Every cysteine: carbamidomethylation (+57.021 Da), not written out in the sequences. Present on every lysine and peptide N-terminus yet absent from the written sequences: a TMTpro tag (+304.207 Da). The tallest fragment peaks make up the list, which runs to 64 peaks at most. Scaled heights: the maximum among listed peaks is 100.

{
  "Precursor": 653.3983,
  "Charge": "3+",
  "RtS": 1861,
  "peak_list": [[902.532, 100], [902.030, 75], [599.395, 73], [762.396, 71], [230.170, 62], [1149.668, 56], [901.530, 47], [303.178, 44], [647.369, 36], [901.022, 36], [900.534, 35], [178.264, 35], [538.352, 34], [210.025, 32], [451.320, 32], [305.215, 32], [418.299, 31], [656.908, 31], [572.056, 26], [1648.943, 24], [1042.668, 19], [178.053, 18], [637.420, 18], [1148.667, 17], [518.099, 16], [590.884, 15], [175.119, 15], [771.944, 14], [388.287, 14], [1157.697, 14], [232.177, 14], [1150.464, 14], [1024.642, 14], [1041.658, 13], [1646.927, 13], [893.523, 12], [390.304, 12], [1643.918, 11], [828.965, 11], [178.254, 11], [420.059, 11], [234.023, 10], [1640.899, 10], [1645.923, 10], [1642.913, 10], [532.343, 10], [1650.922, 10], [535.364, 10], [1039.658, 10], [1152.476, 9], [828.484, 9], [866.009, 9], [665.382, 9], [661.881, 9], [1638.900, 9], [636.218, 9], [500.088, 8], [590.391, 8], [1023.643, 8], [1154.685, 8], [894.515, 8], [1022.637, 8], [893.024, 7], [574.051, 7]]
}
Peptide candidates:
1. INDNQKVSK: very high, 99%
Mods: only the fixed ones
Elemental formula: C67[13C]21H151N17[15N]6O25
Monoisotopic mass: 1957.1778 Da
Bonds covered: 8 of 8
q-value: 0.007
Protein: Troponin T, cardiac muscle (Tnnt2, P50752)
Position in protein: 281-289
Species: Mus musculus
Order not fixed by the main ion series: none
Peak identities: 451.320 = y1; 538.352 = y2; 637.420 = y3; 535.364 = y4++; 599.395 = y5++; 418.299 = b1; 532.343 = b2; 647.369 = b3; 590.391 = y5-H2O++; 590.884 = y5-NH3++; 390.304 = a1; 305.215 = whole tag

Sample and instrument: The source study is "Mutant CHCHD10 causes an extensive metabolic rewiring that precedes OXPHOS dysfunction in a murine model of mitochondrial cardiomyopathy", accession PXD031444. This one is from Mus musculus. Protease: trypsin. How were the spectra acquired? On Orbitrap Fusion Lumos, using HCD.